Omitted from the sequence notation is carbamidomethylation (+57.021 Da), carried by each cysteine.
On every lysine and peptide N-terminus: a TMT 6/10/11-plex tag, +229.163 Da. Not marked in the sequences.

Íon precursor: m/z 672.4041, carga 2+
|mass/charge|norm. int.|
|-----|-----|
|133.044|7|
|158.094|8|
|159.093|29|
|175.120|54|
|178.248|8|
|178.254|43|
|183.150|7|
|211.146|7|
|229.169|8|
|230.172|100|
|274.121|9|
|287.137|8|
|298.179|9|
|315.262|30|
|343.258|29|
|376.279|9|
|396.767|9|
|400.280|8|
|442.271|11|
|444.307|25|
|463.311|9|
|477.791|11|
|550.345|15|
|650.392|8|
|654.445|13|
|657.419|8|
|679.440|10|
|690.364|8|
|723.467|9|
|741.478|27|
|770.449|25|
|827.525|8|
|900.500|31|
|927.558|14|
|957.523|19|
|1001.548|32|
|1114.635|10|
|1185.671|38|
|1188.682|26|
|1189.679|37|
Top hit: ITPLSWLER
How sure: secure, 99%
Modifications: only the fixed ones
Chemical formula: C60[13C]4H103N14[15N]O16
Monoisotopic mass: 1342.7812 Da
Precursor mass error: +9.3 ppm
Bond coverage: 6 of 8
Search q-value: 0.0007
Protein: Tryptophan--tRNA ligase (Dhaf_3426, B8FPL2)
Species: Desulfitobacterium hafniense
Termini: one end was not made by the enzyme
Labelled peaks:
158.09,y1-17
159.09,Imm-W
175.12,y1
183.15,internal PL-28
211.15,internal PL
230.17,whole tag
274.12,internal SW
287.14,y2-17
298.18,internal PLS
315.26,a1
343.26,b1
444.31,b2
654.45,b4
690.36,y5
723.47,b5-18
741.48,b5
900.50,y7
927.56,b6
1001.55,y8

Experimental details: Biological source: Desulfitobacterium hafniense DCB-2. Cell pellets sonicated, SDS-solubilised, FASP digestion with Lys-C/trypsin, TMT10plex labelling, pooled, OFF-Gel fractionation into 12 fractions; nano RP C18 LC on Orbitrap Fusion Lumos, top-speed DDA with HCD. Sample details: strain: DCB-2; material: cells; extract: OFF-Gel peptide fraction; fraction: 07. Proteolysis was carried out with trypsin. Acquisition: HCD on Orbitrap Fusion Lumos.